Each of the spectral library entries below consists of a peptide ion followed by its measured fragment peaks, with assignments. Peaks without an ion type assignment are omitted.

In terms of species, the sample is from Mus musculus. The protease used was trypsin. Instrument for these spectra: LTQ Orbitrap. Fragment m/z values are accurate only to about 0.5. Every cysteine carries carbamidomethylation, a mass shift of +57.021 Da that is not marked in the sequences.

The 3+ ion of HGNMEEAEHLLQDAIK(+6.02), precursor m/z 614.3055
[
472.24  32 = y8++
518.21  84 = b9++
569.20  22 = b5
572.47  29 = y10++
574.86  49 = b10++
631.37  13 = b11++
636.93  16 = y11++
693.33  76 = y6
694.46  20 = y6 isotope
695.54  29 = b12++
698.15  32 = b6
753.07  91 = b13++
766.90  26 = y13++
788.54  100 = b14++
806.48  55 = y7
807.44  19 = y7 isotope
823.78  25 = y14++
835.96  15 = b15-H2O++
844.76  30 = b15++
852.35  50 = y15++
898.27  49 = b8
943.64  22 = y8
]
Confidence: 99%

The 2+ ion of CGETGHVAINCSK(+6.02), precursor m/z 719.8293
[
347.17  3 = b3
514.35  8 = y4
546.86  5 = y10++
611.48  4 = y11++
627.46  4 = y5
642.10  6 = b6
698.47  18 = y6
711.17  100 = p-H2O++
741.30  11 = b7
797.55  8 = y7
812.29  4 = b8
925.48  9 = b9
934.44  5 = y8
991.47  6 = y9
1039.44  2 = b10
1092.51  4 = y10
]
Confidence: 99%

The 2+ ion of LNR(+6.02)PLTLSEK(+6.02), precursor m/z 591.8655
[
264.28  5 = y2-H2O
369.18  15 = y3
390.36  15 = b3
482.33  8 = y4
583.00  100 = p-H2O++
683.49  5 = b6-H2O
701.40  7 = b6
786.53  5 = a7
793.51  25 = y7
814.56  23 = b7
883.47  10 = b8-H2O
901.55  20 = b8
1030.60  52 = b9
1031.51  6 = b9 isotope
]
Confidence: 99%

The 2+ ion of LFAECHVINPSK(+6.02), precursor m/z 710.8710
[
337.32  38 = y3
451.31  30 = y4
564.42  35 = y5
580.75  100 = y10++
621.13  24 = b5
654.39  25 = y11++
701.89  91 = p-H2O++
800.52  27 = y7
857.47  40 = b7
960.59  29 = y8
970.42  68 = b8
1084.38  81 = b9
1160.48  31 = y10
]
Confidence: 99%

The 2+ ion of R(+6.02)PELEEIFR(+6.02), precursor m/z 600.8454
[
181.19  3 = y1
260.29  7 = b2
371.13  2 = b3-H2O
389.14  3 = b3
441.24  16 = y3
570.51  22 = y4
571.39  3 = y4 isotope
592.00  100 = p-H2O++
631.28  11 = b5
699.26  2 = y5
732.48  4 = a6
742.26  4 = b6-H2O
760.27  19 = b6
761.31  3 = b6 isotope
812.37  10 = y6
855.40  3 = b7-H2O
873.28  8 = b7
923.36  4 = y7-H2O
941.38  9 = y7
992.62  4 = a8
1020.48  11 = b8
1038.47  16 = y8
1039.30  2 = y8 isotope
]
Confidence: 99%

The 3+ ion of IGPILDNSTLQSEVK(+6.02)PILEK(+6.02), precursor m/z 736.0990
[
353.19  2 = a4
381.21  2 = b4
494.37  2 = b5
679.53  100 = y18+++
698.89  11 = y12++
799.47  6 = y14++
857.21  34 = y15++
913.50  23 = y16++
970.22  8 = y17++
1047.24  6 = y19++
]
Confidence: 99%